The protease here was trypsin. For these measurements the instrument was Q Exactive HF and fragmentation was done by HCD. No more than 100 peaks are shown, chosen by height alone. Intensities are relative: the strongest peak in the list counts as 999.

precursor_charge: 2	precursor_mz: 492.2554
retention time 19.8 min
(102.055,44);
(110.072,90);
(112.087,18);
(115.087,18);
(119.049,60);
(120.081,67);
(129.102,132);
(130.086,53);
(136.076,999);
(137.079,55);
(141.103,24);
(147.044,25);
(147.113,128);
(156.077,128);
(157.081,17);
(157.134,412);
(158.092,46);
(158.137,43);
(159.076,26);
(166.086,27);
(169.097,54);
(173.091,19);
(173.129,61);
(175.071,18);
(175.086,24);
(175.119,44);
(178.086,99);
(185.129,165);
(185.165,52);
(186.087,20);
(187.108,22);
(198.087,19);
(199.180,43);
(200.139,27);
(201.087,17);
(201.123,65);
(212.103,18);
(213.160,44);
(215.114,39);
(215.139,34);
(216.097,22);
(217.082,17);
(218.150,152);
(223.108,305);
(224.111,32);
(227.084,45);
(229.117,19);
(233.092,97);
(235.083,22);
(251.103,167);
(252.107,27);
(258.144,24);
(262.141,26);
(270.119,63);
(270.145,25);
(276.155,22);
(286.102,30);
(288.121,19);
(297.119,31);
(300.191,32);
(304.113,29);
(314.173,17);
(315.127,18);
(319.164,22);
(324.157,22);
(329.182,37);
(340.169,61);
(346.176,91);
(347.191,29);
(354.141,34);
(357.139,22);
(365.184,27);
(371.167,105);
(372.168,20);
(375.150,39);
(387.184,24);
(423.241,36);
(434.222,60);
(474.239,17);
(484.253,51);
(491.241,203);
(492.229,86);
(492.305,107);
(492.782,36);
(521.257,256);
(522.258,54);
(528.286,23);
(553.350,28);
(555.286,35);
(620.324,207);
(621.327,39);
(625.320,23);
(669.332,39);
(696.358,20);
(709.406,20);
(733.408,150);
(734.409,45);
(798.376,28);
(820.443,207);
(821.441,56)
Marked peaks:
147.113 → y1
218.150 → y2
347.191 → y3
434.222 → y4
521.257 → y5
620.324 → y6
733.408 → y7
820.443 → y8
251.103 → b2
129.102 → y1-H2O
130.086 → y1-NH3
200.139 → y2-H2O
201.123 → y2-NH3
329.182 → y3-H2O
233.092 → b2-H2O
346.176 → b3-H2O
223.108 → a2
169.097 → int. VS-H2O
173.091 → int. EA-CO
175.071 → int. SS
185.165 → int. LV-CO
187.108 → int. VS
201.087 → int. EA
213.160 → int. LV
217.082 → int. SE
286.102 → int. SSE-H2O
288.121 → int. SEA
300.191 → int. SLV
304.113 → int. SSE
375.150 → int. SSEA
102.055 → imm. E
136.076 → imm. Y
137.079 → imm. Y+i
224.111 → a2+i
252.107 → b2+i
522.258 → y5+i
621.327 → y6+i
734.409 → y7+i
821.441 → y8+i
Candidates:
#1 YSLVSSEAK	99%
Elemental formula: C43H70N10O16
Mass error: -0.9 ppm
Matched intensity: 57%
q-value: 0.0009